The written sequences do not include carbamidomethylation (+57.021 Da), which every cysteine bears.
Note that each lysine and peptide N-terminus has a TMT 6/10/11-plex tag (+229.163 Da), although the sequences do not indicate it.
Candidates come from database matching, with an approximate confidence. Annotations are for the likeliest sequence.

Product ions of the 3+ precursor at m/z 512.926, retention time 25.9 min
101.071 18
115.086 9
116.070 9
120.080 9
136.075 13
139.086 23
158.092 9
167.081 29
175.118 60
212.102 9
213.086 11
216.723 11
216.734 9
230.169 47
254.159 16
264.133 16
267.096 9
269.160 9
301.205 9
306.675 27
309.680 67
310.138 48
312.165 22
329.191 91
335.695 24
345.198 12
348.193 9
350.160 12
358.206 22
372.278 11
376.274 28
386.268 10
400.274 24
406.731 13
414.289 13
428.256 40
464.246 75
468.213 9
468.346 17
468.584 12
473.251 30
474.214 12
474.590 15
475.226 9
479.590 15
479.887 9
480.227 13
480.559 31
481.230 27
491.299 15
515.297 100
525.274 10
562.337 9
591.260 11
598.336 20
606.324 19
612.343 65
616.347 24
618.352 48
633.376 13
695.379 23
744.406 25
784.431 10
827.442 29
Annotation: 515.30 is b3+, 329.19 is y3+, 612.34 is y6+, 175.12 is y1+, 230.17 is intact tag, 428.26 is y4+, 827.44 is b6-H3PO4+, 306.68 is y6++, 744.41 is b5+, 616.35 is b4+, 400.27 is b2+, 695.38 is y7-H3PO4+, 312.17 is y3-NH3+, 598.34 is b4-H2O+, 101.07 is Imm-Q, 372.28 is a2+, 348.19 is y7-H3PO4++, 158.09 is y1-NH3+
Suggested sequence: GIDTQT[+79.9663]PSVPGR, probability 98%
Monoisotopic mass: 1535.7548 Da
Share of listed intensity explained: 43%
Backbone bonds with an ion: 8 of 11
From protein: Glucocorticoid induced 1a (glcci1a, A1L1Q3)
Residues: 343-354
Taxon: Danio rerio
Neutral mass: 1535.756 Da

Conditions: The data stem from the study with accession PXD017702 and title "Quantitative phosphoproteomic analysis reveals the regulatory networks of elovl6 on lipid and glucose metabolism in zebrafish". Origin (species): Danio rerio. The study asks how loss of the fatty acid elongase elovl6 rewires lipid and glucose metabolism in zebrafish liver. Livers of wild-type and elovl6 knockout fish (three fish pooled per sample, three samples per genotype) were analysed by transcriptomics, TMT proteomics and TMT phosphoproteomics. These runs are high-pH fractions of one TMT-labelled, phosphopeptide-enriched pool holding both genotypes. The digest was prepared with trypsin. Fragment spectra were generated by HCD and measured on Q Exactive Plus.